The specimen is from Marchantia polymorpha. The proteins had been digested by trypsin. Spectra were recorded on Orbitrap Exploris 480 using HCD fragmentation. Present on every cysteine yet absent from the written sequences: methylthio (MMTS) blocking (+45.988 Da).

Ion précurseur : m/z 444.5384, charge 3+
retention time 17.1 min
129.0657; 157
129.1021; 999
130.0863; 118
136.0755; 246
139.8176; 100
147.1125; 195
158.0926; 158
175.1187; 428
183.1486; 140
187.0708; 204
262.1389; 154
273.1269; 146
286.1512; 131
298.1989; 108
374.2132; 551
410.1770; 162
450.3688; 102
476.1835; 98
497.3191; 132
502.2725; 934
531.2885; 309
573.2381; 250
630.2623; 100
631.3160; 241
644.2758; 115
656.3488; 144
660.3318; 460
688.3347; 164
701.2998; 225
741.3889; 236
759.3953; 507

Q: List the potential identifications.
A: SGHGAYAGEGAAQR
Conf.: 99%

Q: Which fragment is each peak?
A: internal GA 129.0657 | Imm-Y 136.0755 | y1-17 158.0926 | y1 175.1187 | internal GE 187.0708 | y2-17 286.1512 | y3 374.2132 | b5 410.1770 | y5 502.2725 | b6 573.2381 | y6 631.3160 | b7 644.2758 | y7 688.3347 | b8 701.2998

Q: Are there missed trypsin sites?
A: No missed sites.